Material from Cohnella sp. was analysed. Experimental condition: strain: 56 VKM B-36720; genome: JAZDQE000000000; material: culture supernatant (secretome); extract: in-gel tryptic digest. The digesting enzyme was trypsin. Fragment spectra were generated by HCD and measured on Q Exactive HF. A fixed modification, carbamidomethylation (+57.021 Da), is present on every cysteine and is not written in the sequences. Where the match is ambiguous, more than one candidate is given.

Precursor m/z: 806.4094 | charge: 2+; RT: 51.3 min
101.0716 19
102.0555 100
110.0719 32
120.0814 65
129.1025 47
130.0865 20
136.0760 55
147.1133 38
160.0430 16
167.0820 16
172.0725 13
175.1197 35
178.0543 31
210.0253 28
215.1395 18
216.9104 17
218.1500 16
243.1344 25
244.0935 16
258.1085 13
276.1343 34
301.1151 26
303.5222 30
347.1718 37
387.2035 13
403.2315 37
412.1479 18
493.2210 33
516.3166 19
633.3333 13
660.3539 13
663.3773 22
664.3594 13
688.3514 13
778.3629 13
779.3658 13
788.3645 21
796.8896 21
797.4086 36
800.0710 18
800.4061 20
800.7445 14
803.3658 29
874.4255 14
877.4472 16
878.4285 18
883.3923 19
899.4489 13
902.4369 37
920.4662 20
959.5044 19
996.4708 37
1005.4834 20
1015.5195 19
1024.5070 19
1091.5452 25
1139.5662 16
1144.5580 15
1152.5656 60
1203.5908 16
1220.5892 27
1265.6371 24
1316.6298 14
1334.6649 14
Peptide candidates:
1) GAFALGVLTEHEPDR 0.99
Modified residues: none
Chemical formula: C71H110N20O23
Precursor mass error: -0.6 ppm
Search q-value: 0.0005
Measured neutral mass: 1610.804 Da
Order taken from the database: G1-F3, G6-V7, T9-E10, H11-E12, P13-D14
Annotated peaks: 175.1197 (y1), 387.2035 (y3), 883.3923 (y7), 996.4708 (y8), 1152.5656 (y10), 1265.6371 (y11), 633.3333 (y11++), 276.1343 (b3), 347.1718 (b4), 959.5044 (b10), 101.0716 (a2), 797.4086 (prec-H2O++), 403.2315 (internal AFAL), 102.0555 (Imm-E), 110.0719 (Imm-H), 120.0814 (Imm-F)